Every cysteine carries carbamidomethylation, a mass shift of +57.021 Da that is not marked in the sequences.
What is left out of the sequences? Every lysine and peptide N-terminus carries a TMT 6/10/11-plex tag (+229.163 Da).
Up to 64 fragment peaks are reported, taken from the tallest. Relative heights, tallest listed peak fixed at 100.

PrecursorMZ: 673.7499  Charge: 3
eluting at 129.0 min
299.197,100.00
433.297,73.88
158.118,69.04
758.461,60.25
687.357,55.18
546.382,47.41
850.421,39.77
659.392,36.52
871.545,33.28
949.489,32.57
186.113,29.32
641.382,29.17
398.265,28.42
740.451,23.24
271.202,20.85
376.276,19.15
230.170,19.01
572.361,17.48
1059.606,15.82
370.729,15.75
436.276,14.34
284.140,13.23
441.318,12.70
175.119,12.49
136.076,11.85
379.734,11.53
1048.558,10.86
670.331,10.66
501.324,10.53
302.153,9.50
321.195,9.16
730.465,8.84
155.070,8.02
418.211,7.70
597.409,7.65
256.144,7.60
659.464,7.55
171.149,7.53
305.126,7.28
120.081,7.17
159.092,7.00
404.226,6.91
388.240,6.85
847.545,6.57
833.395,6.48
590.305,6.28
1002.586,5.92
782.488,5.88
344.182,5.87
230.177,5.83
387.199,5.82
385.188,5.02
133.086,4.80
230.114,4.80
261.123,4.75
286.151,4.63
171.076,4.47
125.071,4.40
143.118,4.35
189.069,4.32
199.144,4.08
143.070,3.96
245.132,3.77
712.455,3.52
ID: SALASVIMGLSTILGK
How sure: 0.99
PTMs: only the fixed ones
Error: +3.1 ppm
Intensity explained: 40%
Protein match: Serine/threonine-protein phosphatase 2A 65 kDa regulatory subunit A beta isoform (PPP2R1B, P30154)
Location: 355-370
Organism: Homo sapiens
Neutral mass: 2018.228 Da
Residues whose order the peaks leave open: S1-A2, S11-T12
Fragment annotation:
299.197,100.00 ?
433.297,73.88 y2
158.118,69.04 ?
758.461,60.25 b6
687.357,55.18 ?
546.382,47.41 y3
850.421,39.77 ?
659.392,36.52 b5
871.545,33.28 b7
949.489,32.57 ?
186.113,29.32 ?
641.382,29.17 b5-H2O
398.265,28.42 ?
740.451,23.24 b6-H2O
271.202,20.85 ?
376.276,19.15 y1
230.170,19.01 tag ion
572.361,17.48 b4
1059.606,15.82 b9
370.729,15.75 ?
436.276,14.34 ?
284.140,13.23 ?
441.318,12.70 ?
175.119,12.49 ?
136.076,11.85 ?
379.734,11.53 ?
1048.558,10.86 ?
670.331,10.66 ?
501.324,10.53 b3
302.153,9.50 int(IMG)
321.195,9.16 ?
730.465,8.84 a6
155.070,8.02 ?
418.211,7.70 ?
597.409,7.65 ?
256.144,7.60 ?
659.464,7.55 y4
171.149,7.53 ?
305.126,7.28 ?
120.081,7.17 ?
159.092,7.00 ?
404.226,6.91 ?
388.240,6.85 b2
847.545,6.57 y6
833.395,6.48 ?
590.305,6.28 ?
1002.586,5.92 b8
782.488,5.88 ?
344.182,5.87 ?
230.177,5.83 ?
387.199,5.82 ?
385.188,5.02 ?
133.086,4.80 ?
230.114,4.80 ?
261.123,4.75 ?
286.151,4.63 ?
171.076,4.47 ?
125.071,4.40 ?
143.118,4.35 ?
189.069,4.32 ?
199.144,4.08 ?
143.070,3.96 ?
245.132,3.77 ?
712.455,3.52 ?

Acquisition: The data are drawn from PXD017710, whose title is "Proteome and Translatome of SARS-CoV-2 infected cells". Taxonomy: Homo sapiens. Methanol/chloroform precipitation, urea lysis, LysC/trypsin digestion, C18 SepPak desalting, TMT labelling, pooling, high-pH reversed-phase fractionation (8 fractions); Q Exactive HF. The sample was digested using trypsin. The spectra come from Q Exactive HF, and fragmentation was by HCD.